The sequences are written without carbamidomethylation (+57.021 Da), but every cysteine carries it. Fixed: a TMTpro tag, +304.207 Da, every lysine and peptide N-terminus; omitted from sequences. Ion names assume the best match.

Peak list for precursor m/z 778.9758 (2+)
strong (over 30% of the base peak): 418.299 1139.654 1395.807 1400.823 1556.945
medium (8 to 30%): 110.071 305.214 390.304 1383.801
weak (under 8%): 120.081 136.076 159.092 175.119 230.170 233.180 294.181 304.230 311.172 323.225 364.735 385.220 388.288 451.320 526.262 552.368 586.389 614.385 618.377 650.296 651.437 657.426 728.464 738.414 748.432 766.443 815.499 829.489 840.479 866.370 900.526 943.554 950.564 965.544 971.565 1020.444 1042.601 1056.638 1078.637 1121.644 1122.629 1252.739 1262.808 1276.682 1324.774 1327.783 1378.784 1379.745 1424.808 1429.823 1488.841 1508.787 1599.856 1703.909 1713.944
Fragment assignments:
y1: 175.119
y7: 829.489
y8: 900.526
y9: 971.565
y10: 1042.601
y11: 1139.654
b1: 418.299
b3: 586.389
b4: 657.426
b5: 728.464
b6: 815.499
b7: 943.554
b8: 1056.638
y3-NH3: 385.220
y11-H2O: 1121.644
y11-NH3: 1122.629
a1: 390.304
prec: 1556.945
PAAA internal: 311.172
PAAASQ internal: 526.262
whole tag: 305.214
Hits:
* LPAAASQLVNLR [99%]
PTMs: only the fixed ones | Formula: C63[13C]7H122N18[15N]2O19 | Calculated mass: 1555.9371 Da | Explained intensity: 51% | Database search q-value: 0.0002 | Protein: RCG37902 (Lrrc8b, A6K5Q4) | Taxon: Rattus norvegicus | Measured neutral mass: 1555.937 Da | Order not fixed by the main ion series: V9-L11

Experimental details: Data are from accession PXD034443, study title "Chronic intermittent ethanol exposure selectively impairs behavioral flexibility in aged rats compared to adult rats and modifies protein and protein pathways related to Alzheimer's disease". The sample is from Rattus norvegicus. Conditions of this sample: material: hippocampus; time: young adult (8 weeks old at start); tmt mix: ethanol gavage and water gavage rats; fraction: 16. The protease here was trypsin. The instrument in this experiment was Q Exactive HF.